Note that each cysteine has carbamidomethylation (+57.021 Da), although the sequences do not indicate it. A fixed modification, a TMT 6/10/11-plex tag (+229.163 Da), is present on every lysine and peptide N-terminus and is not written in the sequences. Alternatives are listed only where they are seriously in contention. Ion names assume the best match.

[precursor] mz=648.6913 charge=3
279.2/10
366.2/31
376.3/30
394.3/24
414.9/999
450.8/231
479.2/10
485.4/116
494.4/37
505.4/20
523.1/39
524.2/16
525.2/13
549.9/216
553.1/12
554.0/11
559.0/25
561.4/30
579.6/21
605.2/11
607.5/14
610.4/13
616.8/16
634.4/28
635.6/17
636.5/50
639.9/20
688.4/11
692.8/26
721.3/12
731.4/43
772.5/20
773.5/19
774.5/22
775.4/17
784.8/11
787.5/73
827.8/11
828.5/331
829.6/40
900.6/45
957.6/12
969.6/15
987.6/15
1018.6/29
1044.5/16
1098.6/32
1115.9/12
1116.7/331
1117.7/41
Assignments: 366.2 is y4^2 | 376.3 is y1 | 414.9 is y5^2 | 450.8 is b6^2 | 485.4 is b7-H2O^2 | 494.4 is b7^2 | 505.4 is y2 | 549.9 is b8-H2O^2 | 559.0 is b8^2 | 579.6 is y8^2 | 634.4 is y3 | 731.4 is y4 | 787.5 is b5 | 828.5 is y5 | 829.6 is y5 13C | 900.6 is b6 | 957.6 is y6 | 987.6 is b7 | 1098.6 is b8-H2O | 1116.7 is b8 | 1117.7 is b8 13C
Candidates:
1. SEIEVISEPPEEK [99%]
Elemental formula: C80[13C]8H144N16[15N]2O30
Calculated mass: 1943.0505 Da
Mass error: +0.8 ppm
Intensity explained: 84%
Bonds covered: 8 of 12
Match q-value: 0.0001
From protein: SLIT-ROBO Rho GTPase-activating protein 2 (SRGAP2, O75044)
Position in protein: 799-811
Species: Homo sapiens
Stretches of unproven order: S1-V5

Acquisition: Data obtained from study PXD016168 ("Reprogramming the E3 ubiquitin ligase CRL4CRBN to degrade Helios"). The sample originates from Homo sapiens. Sample conditions: run type: fraction series; strain: Jurkat; material: cells; health: T-cell acute lymphoblastic leukemia cell line; time: 4 hours; tmt channels: vehicle (DMSO) x3, ALV1 1 µM, ALV2 1 µM; fraction: 14. Digestion of the proteins employed trypsin. For these measurements the instrument was Orbitrap Fusion Lumos and fragmentation was done by CID. Fragment m/z values are accurate only to about 0.5.